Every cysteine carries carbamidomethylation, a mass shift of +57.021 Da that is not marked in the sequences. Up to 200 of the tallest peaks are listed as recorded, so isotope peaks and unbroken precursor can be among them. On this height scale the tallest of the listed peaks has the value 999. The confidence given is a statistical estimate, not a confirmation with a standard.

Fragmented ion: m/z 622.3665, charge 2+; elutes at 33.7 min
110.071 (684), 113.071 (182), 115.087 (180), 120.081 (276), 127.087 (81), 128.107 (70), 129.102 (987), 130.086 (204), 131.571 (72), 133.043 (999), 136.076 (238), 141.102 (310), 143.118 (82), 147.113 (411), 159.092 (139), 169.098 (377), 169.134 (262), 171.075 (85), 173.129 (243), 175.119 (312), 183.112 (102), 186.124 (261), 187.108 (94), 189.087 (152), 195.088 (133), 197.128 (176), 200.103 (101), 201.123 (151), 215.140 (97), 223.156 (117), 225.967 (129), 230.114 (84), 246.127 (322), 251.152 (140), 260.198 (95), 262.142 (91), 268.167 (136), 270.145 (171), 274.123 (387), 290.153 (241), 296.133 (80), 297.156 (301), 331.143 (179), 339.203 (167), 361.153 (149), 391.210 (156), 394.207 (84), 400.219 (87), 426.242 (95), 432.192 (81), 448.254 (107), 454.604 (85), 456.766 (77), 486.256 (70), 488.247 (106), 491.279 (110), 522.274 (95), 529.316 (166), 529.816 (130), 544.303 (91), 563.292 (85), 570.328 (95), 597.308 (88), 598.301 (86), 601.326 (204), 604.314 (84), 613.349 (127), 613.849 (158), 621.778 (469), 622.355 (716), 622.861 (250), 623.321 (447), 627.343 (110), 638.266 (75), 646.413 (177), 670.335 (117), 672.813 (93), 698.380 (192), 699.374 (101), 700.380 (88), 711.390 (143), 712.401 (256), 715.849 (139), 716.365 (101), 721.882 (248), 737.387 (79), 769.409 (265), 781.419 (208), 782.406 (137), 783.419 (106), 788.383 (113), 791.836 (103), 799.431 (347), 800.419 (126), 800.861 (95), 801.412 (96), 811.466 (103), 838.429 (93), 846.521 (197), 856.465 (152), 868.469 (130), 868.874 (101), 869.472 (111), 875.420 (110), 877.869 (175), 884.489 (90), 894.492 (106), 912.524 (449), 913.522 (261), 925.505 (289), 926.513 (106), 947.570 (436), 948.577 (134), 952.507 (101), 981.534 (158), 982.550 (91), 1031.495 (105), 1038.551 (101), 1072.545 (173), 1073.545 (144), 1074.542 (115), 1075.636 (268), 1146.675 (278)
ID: PAQTSITTLAIK (99%)
Formula: C55H98N14O18
Calculated mass: 1242.7184 Da
Explained intensity: 22%
Cleavages seen: 9 of 11
Precursor neutral mass: 1242.718 Da
Order not fixed by the main ion series: S5-I6, L9-A10
Marked peaks: y1-H2O+ at 129.102, y1-NH3+ at 130.086, a2+ at 141.102, y1+ at 147.113, b2+ at 169.098, y2+ at 260.198, b3+ at 297.156, y10-H2O++ at 529.316, y10-H2O++ 13C at 529.816, p-NH3++ at 613.849, y6+ at 646.413, b7+ at 699.374, b7+ 13C at 700.380, b8-H2O+ at 782.406, b8+ at 800.419, y8+ at 846.521, y9+ at 947.570, y9+ 13C at 948.577, y10+ at 1075.636, y11+ at 1146.675

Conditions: The biological source of the sample is Scophthalmus maximus. Turbot were injected intraperitoneally with PBS, live Edwardsiella piscicida EIB202, or inactivated EIB202 to test how immune stimulation changes the liver lipid droplet proteome. Liver lipid droplets were isolated 48 hours after injection and analysed by label-free quantitative proteomics. Sample conditions: material: liver lipid droplets; time: 48 hours post-injection; treatment: PBS injection (control). Protease used: trypsin. Recorded with HCD fragmentation (instrument: Q Exactive HF).